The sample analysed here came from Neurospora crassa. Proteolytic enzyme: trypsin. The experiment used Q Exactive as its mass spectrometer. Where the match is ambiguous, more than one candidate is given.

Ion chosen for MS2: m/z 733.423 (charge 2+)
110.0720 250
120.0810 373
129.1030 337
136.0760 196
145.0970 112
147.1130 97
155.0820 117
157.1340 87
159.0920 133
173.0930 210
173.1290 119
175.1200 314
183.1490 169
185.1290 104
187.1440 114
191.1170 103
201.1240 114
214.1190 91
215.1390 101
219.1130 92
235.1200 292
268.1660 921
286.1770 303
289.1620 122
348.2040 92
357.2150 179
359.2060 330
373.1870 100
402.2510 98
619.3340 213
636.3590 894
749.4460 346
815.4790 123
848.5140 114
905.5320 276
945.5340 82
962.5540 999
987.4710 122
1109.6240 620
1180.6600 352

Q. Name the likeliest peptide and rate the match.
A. ATIAFGGVLPHINR, very likely, 90%

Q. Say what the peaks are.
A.
immonium H: 110.0720
immonium F: 120.0810
a2+: 145.0970
b2-H2O+: 155.0820
internal IA-CO: 157.1340
b2+: 173.0930
y1+: 175.1200
internal IA: 185.1290
internal TI-CO: 187.1440
internal AF-CO: 191.1170
internal GGV: 214.1190
internal TI: 215.1390
internal AF: 219.1130
internal PH: 235.1200
b3-H2O+: 268.1660
b3+: 286.1770
y2+: 289.1620
internal LPH: 348.2040
b4+: 357.2150
y3+: 402.2510
y5-NH3+: 619.3340
y5+: 636.3590
y6+: 749.4460
y7+: 848.5140
y8+: 905.5320
y9-NH3+: 945.5340
y9+: 962.5540
y10+: 1109.6240
y11+: 1180.6600

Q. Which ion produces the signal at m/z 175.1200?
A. m/z 175.1200 is y1+: the last residue (R), charge 1+.

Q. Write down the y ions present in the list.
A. y1, y2, y3, y5, y6, y7, y8, y9, y10 and y11.

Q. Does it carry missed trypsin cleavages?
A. No.

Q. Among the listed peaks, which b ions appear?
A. b2, b3 and b4.